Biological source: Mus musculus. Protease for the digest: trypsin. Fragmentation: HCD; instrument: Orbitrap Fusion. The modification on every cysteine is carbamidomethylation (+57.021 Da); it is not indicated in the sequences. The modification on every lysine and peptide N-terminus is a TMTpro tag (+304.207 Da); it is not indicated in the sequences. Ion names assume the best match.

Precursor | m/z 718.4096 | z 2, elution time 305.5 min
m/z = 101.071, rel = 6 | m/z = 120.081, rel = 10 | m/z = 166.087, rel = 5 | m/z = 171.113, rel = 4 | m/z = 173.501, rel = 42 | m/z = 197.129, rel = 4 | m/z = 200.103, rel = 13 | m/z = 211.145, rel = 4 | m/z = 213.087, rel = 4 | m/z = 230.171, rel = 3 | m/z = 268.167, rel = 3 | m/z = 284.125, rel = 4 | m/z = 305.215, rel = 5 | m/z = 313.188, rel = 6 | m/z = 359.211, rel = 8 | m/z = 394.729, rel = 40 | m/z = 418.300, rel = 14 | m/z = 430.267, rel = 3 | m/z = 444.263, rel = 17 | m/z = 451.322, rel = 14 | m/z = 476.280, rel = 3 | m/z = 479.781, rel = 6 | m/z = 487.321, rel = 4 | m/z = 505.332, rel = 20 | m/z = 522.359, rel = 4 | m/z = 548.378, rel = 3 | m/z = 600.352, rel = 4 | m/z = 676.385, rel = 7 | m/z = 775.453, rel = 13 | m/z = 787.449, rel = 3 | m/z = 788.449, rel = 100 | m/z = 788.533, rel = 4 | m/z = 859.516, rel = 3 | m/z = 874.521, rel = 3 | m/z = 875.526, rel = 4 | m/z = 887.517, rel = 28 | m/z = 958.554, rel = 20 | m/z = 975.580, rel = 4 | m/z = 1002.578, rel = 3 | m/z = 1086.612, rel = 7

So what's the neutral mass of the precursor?
1434.805 Da; that is (m/z − 1.00728) times 2.

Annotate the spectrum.
mz,ion
166.087,y1
418.300,b1
505.332,b2
788.449,b5
887.517,b6
958.554,b7
1086.612,b8
487.321,b2-H2O
171.113,internal AV
200.103,internal AQ
213.087,internal PD
284.125,internal PDA
313.188,internal AQL
101.071,imm. Q
120.081,imm. F
305.215,tag ion

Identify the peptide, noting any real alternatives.
LSPDAVAQLAF
Conf.: 99%